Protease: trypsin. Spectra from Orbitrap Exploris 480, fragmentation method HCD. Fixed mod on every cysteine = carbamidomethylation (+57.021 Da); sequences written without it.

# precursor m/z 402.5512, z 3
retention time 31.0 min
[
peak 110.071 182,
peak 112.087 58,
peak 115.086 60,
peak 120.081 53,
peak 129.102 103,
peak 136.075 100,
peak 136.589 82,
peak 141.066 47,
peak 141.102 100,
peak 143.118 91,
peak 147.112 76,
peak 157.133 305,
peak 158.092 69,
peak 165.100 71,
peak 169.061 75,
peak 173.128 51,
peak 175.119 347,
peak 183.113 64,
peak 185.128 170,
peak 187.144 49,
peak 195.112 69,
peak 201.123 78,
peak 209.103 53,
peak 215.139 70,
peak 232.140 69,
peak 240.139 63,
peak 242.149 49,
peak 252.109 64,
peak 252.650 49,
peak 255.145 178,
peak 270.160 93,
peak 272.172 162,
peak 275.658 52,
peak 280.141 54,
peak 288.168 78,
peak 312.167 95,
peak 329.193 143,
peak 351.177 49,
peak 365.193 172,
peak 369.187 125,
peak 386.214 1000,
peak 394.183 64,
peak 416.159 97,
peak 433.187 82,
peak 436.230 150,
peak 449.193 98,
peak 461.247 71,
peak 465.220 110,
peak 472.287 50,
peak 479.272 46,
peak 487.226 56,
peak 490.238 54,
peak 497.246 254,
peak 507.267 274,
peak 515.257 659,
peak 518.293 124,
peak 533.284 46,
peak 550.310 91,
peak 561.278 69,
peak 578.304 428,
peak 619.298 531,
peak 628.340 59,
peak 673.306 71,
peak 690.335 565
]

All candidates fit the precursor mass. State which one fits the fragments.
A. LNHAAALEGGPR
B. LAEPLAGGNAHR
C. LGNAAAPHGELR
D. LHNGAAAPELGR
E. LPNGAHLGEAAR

A

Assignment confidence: 99%
Annotation:
110.071	Imm-H
112.087	Imm-R-NH3
136.589	y2 2+
158.092	y1-NH3
165.100	y3 2+
175.119	y1
209.103	internal HA
252.109	internal NH
255.145	y2-NH3
272.172	y2
280.141	internal HAA
312.167	y3-NH3
329.193	y3
351.177	internal HAAA
365.193	b3
369.187	y4-NH3
386.214	y4
394.183	internal NHAA
436.230	b4
479.272	a5
490.238	b5-NH3
497.246	y5-H2O
507.267	b5
515.257	y5
550.310	a6
561.278	b6-NH3
578.304	b6
628.340	y6
Likely co-fragmented peptide: IAGLCNR [z=2] - b2 185.128, b3 242.149, y3 449.193, y5 619.298, y6 690.335